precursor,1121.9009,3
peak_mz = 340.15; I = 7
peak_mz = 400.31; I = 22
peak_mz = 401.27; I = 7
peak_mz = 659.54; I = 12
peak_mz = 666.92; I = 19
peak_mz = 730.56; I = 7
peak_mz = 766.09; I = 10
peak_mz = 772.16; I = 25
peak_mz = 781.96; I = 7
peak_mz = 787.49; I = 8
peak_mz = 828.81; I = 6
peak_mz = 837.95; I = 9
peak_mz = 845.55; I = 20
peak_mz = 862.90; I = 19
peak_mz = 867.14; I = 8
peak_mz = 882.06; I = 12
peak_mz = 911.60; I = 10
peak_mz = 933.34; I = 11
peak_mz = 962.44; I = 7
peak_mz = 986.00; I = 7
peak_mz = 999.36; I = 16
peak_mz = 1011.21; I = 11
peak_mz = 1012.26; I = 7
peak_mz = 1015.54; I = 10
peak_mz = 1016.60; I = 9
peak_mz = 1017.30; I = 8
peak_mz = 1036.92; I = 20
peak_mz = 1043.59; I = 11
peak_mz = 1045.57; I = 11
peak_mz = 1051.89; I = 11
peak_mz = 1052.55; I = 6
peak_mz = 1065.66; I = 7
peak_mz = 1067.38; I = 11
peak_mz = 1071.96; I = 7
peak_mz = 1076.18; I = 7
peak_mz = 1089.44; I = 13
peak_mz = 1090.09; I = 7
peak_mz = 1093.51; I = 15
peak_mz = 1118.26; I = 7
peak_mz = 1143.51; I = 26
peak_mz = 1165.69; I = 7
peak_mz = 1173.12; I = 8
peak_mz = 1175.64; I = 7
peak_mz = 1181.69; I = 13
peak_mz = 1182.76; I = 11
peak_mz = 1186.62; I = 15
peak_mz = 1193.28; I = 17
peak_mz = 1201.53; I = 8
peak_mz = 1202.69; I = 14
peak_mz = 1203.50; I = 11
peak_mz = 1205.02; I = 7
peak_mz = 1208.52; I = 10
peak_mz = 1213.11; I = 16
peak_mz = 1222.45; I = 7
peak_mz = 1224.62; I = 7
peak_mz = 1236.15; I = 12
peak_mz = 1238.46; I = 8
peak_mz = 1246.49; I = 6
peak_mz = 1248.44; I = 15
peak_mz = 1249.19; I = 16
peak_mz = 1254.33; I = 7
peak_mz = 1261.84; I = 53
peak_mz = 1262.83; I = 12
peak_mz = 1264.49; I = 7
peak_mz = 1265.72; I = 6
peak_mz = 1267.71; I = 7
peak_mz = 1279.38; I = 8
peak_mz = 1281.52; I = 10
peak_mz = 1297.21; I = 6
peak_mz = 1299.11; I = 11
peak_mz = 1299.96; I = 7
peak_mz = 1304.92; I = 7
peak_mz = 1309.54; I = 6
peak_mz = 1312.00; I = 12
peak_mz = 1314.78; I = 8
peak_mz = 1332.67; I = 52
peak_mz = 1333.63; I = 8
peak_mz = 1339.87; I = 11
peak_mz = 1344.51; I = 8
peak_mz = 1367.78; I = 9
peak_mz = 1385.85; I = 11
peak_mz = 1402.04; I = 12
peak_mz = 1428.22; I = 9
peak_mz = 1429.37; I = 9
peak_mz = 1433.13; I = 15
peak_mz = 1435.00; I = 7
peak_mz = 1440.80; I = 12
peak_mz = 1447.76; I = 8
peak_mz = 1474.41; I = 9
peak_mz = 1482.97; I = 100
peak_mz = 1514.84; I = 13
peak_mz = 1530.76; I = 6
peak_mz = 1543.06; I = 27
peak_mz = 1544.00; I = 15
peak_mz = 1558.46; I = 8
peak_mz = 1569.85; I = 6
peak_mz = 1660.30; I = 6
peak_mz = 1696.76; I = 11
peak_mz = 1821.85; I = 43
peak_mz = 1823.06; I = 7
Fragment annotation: y4 (400.31), y13 (1261.84), y14 (1332.67), y14²⁺ (666.92), y16 (1543.06), y16²⁺ (772.16), y17²⁺ (845.55), y27²⁺ (1201.53), y33²⁺ (1474.41), b10 (962.44), b13 (1175.64), b14 (1246.49), b18 (1530.76), b18²⁺ (766.09), b20²⁺ (837.95), b21 (1821.85), b21²⁺ (911.60), b28²⁺ (1249.19), b32²⁺ (1433.13), b33²⁺ (1482.97), y14-H2O (1314.78), y4 isotope (401.27), y13 isotope (1262.83), y14 isotope (1333.63), y16 isotope (1544.00)
Plausible peptides:
  TN[Deamidated]SIC[Carbamidomethyl]DGAAAAAAAAAAASGFPLAPEPAALLAVPGAR | 80%

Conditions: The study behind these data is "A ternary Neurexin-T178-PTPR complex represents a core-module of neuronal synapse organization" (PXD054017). The study's record names Mus musculus and Rattus norvegicus. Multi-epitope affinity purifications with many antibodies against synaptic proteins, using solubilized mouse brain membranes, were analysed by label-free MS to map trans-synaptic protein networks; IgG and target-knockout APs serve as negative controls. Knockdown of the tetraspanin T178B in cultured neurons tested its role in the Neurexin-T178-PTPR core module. Recorded for this sample: material: brain membrane fraction; treatment: affinity purification with anti-NRX1A; method: Orbitrap Elite, CID top10. Digestion of the proteins employed trypsin. Precursors were fragmented using CID. Fragment tolerance: 0.5 m/z.